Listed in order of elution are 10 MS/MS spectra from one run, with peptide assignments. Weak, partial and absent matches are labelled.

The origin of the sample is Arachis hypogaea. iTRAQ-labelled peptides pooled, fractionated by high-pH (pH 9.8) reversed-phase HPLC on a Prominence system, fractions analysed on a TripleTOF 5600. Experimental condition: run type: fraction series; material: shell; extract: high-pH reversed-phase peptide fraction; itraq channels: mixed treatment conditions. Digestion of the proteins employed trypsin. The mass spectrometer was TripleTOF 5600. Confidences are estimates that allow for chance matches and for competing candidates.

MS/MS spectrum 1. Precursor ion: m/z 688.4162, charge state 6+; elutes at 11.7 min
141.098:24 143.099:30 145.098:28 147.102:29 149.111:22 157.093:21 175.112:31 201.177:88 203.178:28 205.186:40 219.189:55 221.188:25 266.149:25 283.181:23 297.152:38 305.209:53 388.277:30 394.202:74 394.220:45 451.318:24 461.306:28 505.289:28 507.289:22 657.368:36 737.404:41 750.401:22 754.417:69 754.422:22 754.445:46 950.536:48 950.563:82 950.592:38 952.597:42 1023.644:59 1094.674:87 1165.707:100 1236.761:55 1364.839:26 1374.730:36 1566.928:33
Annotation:
266.15,internal PPA
507.29,internal PPAQL
657.37,y6
737.40,y7-17
754.42,y7
950.54,y9
952.60,b4
1023.64,b5
1094.67,b6
1165.71,b7
1236.76,b8
1364.84,y10-18
1566.93,y12
Candidate sequences:
#1 [iTRAQ8plex]-K[iTRAQ8plex]GSAAAAAQQQK[iTRAQ8plex]PPAQLPSK[iTRAQ8plex]PVPPSQAVR (fairly high)
Mass error: +6.7 ppm
Protein's organism: Arachis hypogaea

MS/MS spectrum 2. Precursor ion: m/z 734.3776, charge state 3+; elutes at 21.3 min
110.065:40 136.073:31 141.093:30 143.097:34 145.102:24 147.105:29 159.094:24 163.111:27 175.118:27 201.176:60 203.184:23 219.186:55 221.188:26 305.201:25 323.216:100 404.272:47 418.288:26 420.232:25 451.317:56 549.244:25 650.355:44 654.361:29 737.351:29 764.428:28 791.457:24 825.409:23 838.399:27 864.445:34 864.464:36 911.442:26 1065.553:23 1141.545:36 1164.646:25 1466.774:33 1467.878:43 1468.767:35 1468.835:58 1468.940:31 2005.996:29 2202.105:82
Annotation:
175.12,y1
420.23,b1
650.36,b3
737.35,y6
864.45,b5
Candidate sequences:
#1 [iTRAQ8plex]-DVMVDPVETSSGQTFER (fairly high)
Mass error: +22.0 ppm

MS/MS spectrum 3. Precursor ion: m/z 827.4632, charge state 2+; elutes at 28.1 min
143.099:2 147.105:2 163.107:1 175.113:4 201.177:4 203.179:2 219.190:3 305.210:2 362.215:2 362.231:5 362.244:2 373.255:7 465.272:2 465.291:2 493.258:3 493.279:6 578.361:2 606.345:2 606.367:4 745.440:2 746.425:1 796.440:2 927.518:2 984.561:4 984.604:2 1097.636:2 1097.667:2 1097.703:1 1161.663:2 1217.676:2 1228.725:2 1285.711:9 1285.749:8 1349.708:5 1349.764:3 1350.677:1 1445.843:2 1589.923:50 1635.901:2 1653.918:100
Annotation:
362.23,b1
373.26,y3
465.27,a2
493.28,b2
578.36,a3
606.37,b3
1097.64,y11-64
Candidate sequences:
#1 [iTRAQ8plex]-GMIGM[Oxidation]VSIGDVVR (fairly high)
Mass error: +13.4 ppm

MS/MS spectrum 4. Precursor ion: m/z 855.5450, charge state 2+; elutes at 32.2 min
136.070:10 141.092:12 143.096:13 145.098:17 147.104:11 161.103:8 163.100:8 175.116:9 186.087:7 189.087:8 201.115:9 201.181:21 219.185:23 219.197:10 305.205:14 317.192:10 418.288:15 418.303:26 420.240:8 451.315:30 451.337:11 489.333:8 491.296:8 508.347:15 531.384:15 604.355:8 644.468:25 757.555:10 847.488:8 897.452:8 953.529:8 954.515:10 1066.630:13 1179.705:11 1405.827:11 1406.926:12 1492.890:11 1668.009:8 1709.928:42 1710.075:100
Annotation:
418.30,b1
451.32,y1
508.35,y2
531.38,b2
644.47,b3
757.56,b4
953.53,y7
1066.63,y8
1179.71,y9
1710.08,prec
Candidate sequences:
#1 [iTRAQ8plex]-LLLIGDSSVGK[iTRAQ8plex] (high)
Mass error: +12.0 ppm

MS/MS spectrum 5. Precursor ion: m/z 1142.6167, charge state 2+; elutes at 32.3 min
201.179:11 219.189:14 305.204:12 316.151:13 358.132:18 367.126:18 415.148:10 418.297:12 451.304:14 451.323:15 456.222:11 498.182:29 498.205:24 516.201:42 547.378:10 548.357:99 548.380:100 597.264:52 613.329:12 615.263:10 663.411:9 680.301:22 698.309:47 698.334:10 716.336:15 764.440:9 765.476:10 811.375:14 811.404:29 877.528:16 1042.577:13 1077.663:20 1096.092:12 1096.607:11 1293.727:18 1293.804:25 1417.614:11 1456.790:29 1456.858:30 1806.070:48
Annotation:
358.13,b3
415.15,b4
451.32,y1
498.18,b5-18
516.20,b5
548.38,y2
597.26,b6-18
615.26,b6
663.41,y3
698.31,b7-18
764.44,y4
811.38,b8-18
877.53,y5
1077.66,y7
Candidate sequences:
#1 [Acetyl]-AEDGTVTLYNTTVITDPK[iTRAQ8plex] (high)
Mass error: +17.5 ppm

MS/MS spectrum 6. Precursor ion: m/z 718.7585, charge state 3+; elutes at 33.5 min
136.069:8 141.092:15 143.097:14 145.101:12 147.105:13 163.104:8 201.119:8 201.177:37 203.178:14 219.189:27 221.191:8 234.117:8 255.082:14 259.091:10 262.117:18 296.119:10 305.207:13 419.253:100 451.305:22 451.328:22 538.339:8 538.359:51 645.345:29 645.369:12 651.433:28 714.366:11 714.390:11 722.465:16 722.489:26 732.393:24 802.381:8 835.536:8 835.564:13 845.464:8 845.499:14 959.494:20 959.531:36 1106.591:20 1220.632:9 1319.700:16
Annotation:
262.12,internal NF
419.25,b1
538.36,y2
645.35,b3
651.43,y3
714.37,b4-18
722.47,y4
732.39,b4
835.56,y5
845.46,b5
959.49,b6
1106.59,b7
1220.63,b8
1319.70,b9
Candidate sequences:
#1 [iTRAQ8plex]-NPESLNFNVIAISK[iTRAQ8plex] (high)
Mass error: +10.7 ppm

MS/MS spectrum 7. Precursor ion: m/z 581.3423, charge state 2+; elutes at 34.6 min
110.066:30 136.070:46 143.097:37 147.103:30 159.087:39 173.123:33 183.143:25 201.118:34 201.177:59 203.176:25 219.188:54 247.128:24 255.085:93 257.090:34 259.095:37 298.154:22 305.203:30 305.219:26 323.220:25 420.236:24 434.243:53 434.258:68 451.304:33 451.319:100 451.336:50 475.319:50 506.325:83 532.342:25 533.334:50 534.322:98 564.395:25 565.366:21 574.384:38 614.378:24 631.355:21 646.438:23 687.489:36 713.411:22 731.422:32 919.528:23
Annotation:
247.13,y2
434.26,b1
631.36,y6
713.41,b4-18
731.42,b4
Candidate sequences:
#1 [iTRAQ8plex]-EPISIADI (fairly high)
Mass error: +9.0 ppm

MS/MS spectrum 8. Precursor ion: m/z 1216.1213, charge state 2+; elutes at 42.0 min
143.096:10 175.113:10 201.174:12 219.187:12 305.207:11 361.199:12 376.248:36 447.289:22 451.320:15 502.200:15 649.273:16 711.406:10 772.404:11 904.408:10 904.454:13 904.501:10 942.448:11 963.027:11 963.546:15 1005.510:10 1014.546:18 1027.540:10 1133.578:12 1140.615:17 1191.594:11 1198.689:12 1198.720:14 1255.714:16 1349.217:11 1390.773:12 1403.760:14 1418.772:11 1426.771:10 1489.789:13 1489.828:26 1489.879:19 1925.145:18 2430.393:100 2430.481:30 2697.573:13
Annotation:
376.25,b1
772.40,b5
1014.55,b7
1489.79,b12
Candidate sequences:
#1 [iTRAQ8plex]-AMAGHLEALGYAPEM[Oxidation]QFQF (low)

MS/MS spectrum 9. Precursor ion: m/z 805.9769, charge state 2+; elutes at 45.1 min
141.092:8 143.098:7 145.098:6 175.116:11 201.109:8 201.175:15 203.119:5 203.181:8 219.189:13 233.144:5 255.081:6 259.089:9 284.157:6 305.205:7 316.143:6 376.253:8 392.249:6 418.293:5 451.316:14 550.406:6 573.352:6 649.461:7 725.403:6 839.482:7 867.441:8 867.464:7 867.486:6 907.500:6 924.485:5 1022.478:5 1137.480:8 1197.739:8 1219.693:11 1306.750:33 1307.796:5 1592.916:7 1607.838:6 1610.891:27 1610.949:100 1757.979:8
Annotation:
175.12,y1
392.25,b1
725.40,b3
907.50,b5-18
1219.69,y10
Candidate sequences:
#1 [iTRAQ8plex]-SWFLSLPTSIR (fairly high)
Mass error: +16.0 ppm
Protein's organism: Arachis hypogaea

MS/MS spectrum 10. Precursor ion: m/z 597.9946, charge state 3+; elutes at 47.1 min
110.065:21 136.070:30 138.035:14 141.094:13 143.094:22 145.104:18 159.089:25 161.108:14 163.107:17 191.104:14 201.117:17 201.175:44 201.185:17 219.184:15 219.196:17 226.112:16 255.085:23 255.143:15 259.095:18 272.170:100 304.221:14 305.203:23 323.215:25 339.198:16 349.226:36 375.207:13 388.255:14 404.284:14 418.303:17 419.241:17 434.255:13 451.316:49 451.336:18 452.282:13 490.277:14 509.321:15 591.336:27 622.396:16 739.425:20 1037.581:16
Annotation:
255.14,y2-17
272.17,y2
591.34,b3
1037.58,y10-17
Candidate sequences:
#1 [iTRAQ8plex]-ANTFVAEVLGVDPR (low)